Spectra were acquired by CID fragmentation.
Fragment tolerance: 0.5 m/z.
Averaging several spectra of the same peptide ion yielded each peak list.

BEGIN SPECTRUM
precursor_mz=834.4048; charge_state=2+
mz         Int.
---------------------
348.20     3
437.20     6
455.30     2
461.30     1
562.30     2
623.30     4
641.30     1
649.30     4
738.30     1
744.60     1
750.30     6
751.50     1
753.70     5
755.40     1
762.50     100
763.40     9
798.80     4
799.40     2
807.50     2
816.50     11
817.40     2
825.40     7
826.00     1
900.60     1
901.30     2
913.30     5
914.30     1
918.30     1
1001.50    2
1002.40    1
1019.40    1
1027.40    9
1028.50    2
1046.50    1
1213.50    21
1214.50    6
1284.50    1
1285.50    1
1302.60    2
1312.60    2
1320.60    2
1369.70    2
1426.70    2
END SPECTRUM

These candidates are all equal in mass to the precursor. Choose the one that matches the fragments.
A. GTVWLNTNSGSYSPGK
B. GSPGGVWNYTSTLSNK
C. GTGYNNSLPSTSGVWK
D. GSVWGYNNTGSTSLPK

Candidate B. Looking at matched b and y ions, we get 1 for A, 18 for B, 2 for C and 1 for D.

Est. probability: 0.99
Fragment ions:
- y3, 348.20
- b6-H2O, 437.20
- y5, 562.30
- b7-H2O, 623.30
- b7, 641.30
- y6, 649.30
- y7, 750.30
- y14++, 762.50
- precursor-H2O++, 825.40
- y8, 913.30
- y8 iso1, 914.30
- b10, 1019.40
- y9, 1027.40
- y9 iso1, 1028.50
- y10, 1213.50
- y10 iso1, 1214.50
- b13-H2O, 1302.60
- b13, 1320.60
- y13, 1426.70